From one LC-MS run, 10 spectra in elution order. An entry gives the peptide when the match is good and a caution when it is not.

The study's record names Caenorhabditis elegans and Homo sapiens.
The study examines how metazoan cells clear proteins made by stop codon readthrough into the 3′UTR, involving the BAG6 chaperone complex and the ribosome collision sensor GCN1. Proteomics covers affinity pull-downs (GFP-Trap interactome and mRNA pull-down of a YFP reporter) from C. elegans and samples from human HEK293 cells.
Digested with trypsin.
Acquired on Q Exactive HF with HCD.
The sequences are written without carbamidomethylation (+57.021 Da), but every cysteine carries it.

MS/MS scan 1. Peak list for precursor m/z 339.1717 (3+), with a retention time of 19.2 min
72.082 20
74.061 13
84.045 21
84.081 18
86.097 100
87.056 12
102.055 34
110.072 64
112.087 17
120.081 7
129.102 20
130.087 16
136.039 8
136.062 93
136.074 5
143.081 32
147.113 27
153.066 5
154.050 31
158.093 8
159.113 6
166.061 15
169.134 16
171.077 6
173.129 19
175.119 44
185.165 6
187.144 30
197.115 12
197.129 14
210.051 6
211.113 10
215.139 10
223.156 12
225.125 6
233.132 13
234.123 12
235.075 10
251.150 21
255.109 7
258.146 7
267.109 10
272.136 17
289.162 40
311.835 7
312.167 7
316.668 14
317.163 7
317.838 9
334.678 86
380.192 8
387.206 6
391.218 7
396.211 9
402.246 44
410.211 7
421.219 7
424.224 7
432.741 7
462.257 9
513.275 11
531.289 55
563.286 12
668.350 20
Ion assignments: 175.119 y1 | 289.162 y2 | 402.246 y3 | 531.289 y4 | 668.350 y5 | 334.678 y5++ | 391.218 y6++ | 235.075 b2 | 158.093 y1-NH3 | 272.136 y2-NH3 | 513.275 y4-H2O | 171.077 b2-CH4SO | 421.219 b4-CH4SO | 317.838 precursor-CH4SO+++ | 223.156 int. IH-CO | 251.150 int. IH | 267.109 int. HE | 380.192 int. IHE | 84.045 imm. E-H2O | 86.097 imm. L/I | 87.056 imm. N | 102.055 imm. E | 110.072 imm. H | 112.087 imm. R-NH3
Matches: {"SM(+15.99)IHELNR": "secure"}
Elemental formula: C41H70N14O14S
Precursor error: +1.6 ppm
Share of listed intensity explained: 54%
Backbone bonds with an ion: 6 of 7
Organism: Caenorhabditis elegans

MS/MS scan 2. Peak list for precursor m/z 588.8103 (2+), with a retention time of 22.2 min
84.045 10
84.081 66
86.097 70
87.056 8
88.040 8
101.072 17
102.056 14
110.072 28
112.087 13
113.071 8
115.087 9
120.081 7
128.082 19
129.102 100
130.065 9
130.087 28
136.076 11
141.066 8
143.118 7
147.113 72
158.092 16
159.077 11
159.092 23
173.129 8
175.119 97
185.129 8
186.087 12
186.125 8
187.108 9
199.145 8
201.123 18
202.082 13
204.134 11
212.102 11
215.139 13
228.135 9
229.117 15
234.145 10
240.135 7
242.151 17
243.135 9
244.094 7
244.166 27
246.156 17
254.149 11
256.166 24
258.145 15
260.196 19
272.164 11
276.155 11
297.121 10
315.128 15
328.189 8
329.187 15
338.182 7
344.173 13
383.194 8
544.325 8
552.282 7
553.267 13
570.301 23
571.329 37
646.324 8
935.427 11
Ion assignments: 147.113 y1 | 935.427 y8 | 129.102 y1-H2O | 130.087 y1-NH3 | 84.045 imm. E-H2O | 84.081 imm. K-NH3 | 86.097 imm. L/I | 88.040 imm. D | 101.072 imm. Q | 102.056 imm. E
Matches: {"KLESLQESDK": "uncertain"}

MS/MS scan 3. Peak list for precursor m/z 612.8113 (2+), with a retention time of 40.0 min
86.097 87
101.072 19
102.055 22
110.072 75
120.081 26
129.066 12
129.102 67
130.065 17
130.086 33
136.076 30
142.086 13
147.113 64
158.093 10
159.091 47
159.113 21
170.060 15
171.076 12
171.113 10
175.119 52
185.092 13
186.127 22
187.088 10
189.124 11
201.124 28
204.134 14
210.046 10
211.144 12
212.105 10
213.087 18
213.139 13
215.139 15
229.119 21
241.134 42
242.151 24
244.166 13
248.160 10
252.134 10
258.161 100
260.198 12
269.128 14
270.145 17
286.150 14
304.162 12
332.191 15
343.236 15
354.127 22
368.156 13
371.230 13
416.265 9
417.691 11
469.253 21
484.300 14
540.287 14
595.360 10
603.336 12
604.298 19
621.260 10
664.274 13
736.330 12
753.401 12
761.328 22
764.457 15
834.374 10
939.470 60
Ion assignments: 147.113 y1 | 204.134 y2 | 332.191 y4 | 469.253 y5 | 540.287 y6 | 753.401 y8 | 939.470 y10 | 286.150 b2 | 129.102 y1-H2O | 130.086 y1-NH3 | 258.161 a2 | 604.298 precursor-NH3++ | 102.055 imm. E | 110.072 imm. H | 159.091 imm. W
Matches: {"WVGENVAHGAGK": "secure"}
Elemental formula: C54H81N17O16
Precursor error: +2.7 ppm
Share of listed intensity explained: 40%
Backbone bonds with an ion: 7 of 11
Organism: Caenorhabditis elegans

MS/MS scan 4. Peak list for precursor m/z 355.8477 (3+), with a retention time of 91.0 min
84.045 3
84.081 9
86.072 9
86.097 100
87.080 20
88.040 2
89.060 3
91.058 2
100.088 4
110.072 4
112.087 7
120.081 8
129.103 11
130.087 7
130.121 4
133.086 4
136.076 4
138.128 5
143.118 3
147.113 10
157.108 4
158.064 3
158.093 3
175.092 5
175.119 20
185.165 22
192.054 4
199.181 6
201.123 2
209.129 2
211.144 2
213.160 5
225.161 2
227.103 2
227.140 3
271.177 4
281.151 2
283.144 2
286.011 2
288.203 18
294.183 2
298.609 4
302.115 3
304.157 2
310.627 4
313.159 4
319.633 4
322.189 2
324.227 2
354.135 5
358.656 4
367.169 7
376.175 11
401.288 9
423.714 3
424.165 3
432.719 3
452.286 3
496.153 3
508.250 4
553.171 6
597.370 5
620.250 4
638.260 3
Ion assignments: 147.113 y1 | 281.151 y4++ | 620.250 b5 | 129.103 y1-H2O | 130.087 y1-NH3 | 88.040 a1 | 84.045 imm. E-H2O | 84.081 imm. K-NH3 | 86.097 imm. L/I | 120.081 imm. F
Matches: {"DELFDLWK": "uncertain"}

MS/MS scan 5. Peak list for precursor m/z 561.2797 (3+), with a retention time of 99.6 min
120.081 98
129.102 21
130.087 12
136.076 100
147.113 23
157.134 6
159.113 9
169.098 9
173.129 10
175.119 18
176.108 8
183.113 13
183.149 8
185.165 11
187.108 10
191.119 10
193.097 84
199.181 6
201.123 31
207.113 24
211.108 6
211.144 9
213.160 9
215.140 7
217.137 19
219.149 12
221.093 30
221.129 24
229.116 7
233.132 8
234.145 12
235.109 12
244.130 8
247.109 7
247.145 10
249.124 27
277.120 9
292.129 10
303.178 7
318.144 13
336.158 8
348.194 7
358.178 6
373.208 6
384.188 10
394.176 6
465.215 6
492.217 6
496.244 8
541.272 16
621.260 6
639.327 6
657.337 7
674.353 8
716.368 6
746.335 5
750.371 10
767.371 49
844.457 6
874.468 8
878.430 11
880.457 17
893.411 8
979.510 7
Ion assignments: 147.113 y1 | 541.272 y4 | 767.371 y6 | 384.188 y6++ | 880.457 y7 | 979.510 y8 | 221.093 b2 | 292.129 b3 | 129.102 y1-H2O | 130.087 y1-NH3 | 193.097 a2 | 183.149 int. LP-CO | 185.165 int. VL-CO | 207.113 int. YA-CO | 211.144 int. LP | 213.160 int. VL | 219.149 int. FV-CO | 221.129 int. TF-CO | 235.109 int. YA | 247.145 int. FV | 249.124 int. TF | 318.144 int. AYT-H2O | 336.158 int. AYT | 348.194 int. TFV | 492.217 int. PEHQ | 621.260 int. PEHQE | 120.081 imm. F | 136.076 imm. Y
Matches: {"GYAYTFVLPEHQEK": "secure"}
Elemental formula: C79H112N18O23
Precursor error: +1.5 ppm
Share of listed intensity explained: 67%
Backbone bonds with an ion: 7 of 13
Organism: Caenorhabditis elegans

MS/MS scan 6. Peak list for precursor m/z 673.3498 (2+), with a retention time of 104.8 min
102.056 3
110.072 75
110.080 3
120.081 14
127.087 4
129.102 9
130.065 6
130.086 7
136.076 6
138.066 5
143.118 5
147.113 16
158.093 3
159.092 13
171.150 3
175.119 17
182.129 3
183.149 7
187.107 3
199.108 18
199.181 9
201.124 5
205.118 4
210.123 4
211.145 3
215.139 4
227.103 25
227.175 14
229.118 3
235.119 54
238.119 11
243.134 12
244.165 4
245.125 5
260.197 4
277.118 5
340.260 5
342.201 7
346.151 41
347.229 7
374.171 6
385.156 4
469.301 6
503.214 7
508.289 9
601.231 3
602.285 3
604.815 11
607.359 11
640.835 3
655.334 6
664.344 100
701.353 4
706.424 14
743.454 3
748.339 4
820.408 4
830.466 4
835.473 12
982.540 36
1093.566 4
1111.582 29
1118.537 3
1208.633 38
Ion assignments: 175.119 y1 | 508.289 y4 | 607.359 y5 | 706.424 y6 | 835.473 y7 | 982.540 y8 | 1111.582 y9 | 1208.633 y10 | 604.815 y10++ | 235.119 b2 | 158.093 y1-NH3 | 245.125 y2-NH3 | 1093.566 y9-H2O | 346.151 b3-H2O | 820.408 b7-H2O | 664.344 precursor-H2O++ | 187.107 int. VS | 199.108 int. PE-CO | 201.124 int. EV-CO | 227.103 int. PE | 229.118 int. EV | 277.118 int. EF | 374.171 int. PEF | 503.214 int. PEFE | 602.285 int. PEFEV | 701.353 int. PEFEVV | 102.056 imm. E | 110.072 imm. H | 120.081 imm. F
Matches: {"HPEFEVVFVSR": "secure"}
Elemental formula: C63H92N16O17
Precursor error: +1.8 ppm
Share of listed intensity explained: 73%
Backbone bonds with an ion: 8 of 10
Organism: Caenorhabditis elegans

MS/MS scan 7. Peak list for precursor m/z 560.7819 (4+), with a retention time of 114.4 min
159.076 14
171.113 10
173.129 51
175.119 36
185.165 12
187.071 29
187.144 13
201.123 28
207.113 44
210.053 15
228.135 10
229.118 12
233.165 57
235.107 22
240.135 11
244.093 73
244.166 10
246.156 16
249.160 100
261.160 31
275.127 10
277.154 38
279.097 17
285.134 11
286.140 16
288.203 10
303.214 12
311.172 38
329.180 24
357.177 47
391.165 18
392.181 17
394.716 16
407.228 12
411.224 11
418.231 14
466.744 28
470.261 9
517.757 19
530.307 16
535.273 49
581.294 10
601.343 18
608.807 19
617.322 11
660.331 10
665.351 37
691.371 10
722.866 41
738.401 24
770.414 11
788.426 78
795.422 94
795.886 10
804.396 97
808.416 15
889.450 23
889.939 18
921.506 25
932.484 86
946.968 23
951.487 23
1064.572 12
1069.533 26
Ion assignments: 175.119 y1 | 288.203 y2 | 530.307 y4 | 601.343 y5 | 738.401 y6 | 795.422 y7 | 932.484 y8 | 466.744 y8++ | 1069.533 y9 | 535.273 y9++ | 608.807 y10++ | 665.351 y11++ | 722.866 y12++ | 804.396 y13++ | 889.450 y15++ | 946.968 y16++ | 277.154 b2 | 795.886 y13-NH3++ | 249.160 a2 | 159.076 int. AD-CO | 171.113 int. GI | 187.071 int. AD | 201.123 int. DL-CO | 207.113 int. YA-CO | 229.118 int. DL | 233.165 int. LF-CO | 235.107 int. YA | 244.093 int. ADG | 261.160 int. LF | 275.127 int. HH | 279.097 int. YD | 285.134 int. FH | 286.140 int. DGI | 357.177 int. ADGI | 392.181 int. IYD
Matches: {"IYADGIYDLFHHGHANQLR": "secure"}
Elemental formula: C102H146N30O28
Precursor error: +2.8 ppm
Share of listed intensity explained: 69%
Backbone bonds with an ion: 15 of 18
Organism: Caenorhabditis elegans

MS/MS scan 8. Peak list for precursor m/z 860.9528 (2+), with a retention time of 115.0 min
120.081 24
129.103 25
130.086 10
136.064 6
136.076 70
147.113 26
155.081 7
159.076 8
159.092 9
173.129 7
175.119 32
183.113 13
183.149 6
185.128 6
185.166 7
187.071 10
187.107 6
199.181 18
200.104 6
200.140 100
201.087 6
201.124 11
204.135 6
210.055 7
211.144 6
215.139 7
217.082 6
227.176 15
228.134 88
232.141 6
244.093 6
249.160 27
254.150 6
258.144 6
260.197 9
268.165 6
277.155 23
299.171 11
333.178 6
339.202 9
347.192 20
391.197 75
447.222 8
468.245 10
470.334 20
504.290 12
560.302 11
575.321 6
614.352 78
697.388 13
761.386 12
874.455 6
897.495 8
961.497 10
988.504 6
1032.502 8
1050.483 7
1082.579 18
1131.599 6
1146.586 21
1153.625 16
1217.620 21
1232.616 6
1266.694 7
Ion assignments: 147.113 y1 | 347.192 y3 | 614.352 y6 | 761.386 y7 | 961.497 y9 | 1146.586 y12 | 1217.620 y13 | 228.134 b2 | 391.197 b3 | 575.321 b5 | 129.103 y1-H2O | 130.086 y1-NH3 | 258.144 y2-H2O | 697.388 y7-CH4SO | 1082.579 y12-CH4SO | 1153.625 y13-CH4SO | 200.140 a2 | 155.081 int. PG | 159.076 int. AS | 173.129 int. SL-CO | 183.113 int. SL-H2O | 185.128 int. LA | 201.087 int. AE | 201.124 int. SL | 249.160 int. IY-CO | 268.165 int. PGI | 277.155 int. IY | 299.171 int. LAGG | 339.202 int. PGIA | 468.245 int. PGIAE | 136.076 imm. Y
Matches: {"NIYLAGGASLM(+15.99)PGIAEK": "secure"}
Elemental formula: C76H125N19O24S
Precursor error: +2.6 ppm
Share of listed intensity explained: 71%
Backbone bonds with an ion: 9 of 16
Organism: Caenorhabditis elegans

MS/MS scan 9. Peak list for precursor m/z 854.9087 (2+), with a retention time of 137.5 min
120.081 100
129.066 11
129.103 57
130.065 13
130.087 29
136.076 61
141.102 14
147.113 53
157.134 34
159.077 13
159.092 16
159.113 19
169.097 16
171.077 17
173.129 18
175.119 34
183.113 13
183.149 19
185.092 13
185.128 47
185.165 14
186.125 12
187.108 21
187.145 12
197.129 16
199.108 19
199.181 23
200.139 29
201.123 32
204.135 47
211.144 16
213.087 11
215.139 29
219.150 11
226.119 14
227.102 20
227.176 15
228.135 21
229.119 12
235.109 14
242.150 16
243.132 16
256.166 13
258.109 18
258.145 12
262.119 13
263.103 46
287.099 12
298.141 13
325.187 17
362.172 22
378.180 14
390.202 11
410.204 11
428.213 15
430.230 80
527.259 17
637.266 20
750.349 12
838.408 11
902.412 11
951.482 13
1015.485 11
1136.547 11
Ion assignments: 147.113 y1 | 390.202 y3 | 527.259 y4 | 902.412 y7 | 1015.485 y8 | 263.103 b2 | 362.172 b3 | 129.103 y1-H2O | 130.087 y1-NH3 | 258.145 y2-H2O | 838.408 y7-CH4SO | 235.109 a2 | 120.081 imm. F
Matches: {"FDVFNALDLM(+15.99)HNEK": "secure"}
Elemental formula: C76H113N19O24S
Precursor error: +6.0 ppm
Share of listed intensity explained: 28%
Backbone bonds with an ion: 7 of 13
Organism: Caenorhabditis elegans

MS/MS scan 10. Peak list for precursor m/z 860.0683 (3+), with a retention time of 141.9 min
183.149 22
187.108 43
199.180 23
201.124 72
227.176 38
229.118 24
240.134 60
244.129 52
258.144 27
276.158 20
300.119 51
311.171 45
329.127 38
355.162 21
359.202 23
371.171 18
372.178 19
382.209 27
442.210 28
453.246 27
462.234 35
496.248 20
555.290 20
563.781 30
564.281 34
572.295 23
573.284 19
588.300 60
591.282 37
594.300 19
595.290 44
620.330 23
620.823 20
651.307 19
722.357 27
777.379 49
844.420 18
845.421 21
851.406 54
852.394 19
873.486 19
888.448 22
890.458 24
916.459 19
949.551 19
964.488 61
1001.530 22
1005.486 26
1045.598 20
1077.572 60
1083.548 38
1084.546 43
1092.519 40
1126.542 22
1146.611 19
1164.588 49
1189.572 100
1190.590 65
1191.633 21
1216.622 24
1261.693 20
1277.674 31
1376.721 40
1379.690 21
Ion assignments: 276.158 y2 | 462.234 y3 | 591.282 y4 | 777.379 y6 | 890.458 y7 | 1005.486 y8 | 1092.519 y9 | 1189.572 y10 | 595.290 y10++ | 187.108 b2 | 258.144 y2-H2O | 844.420 b8-CH4SO | 300.119 int. PSD
Matches: {"SVSLTCM(+15.99)INGFYPSDISVEWEK": "probable"}
Elemental formula: C114H172N26O38S2
Precursor error: +2.5 ppm
Share of listed intensity explained: 25%
Backbone bonds with an ion: 9 of 21
Another precursor seems to contribute: TAAVDALLIEQFNTGR, 2+, precursor 859.96. Ions: 244.129 b3 | 594.300 y5 | 722.357 y6 | 964.488 y8 | 1077.572 y9 | 1261.693 y11 | 1376.721 y12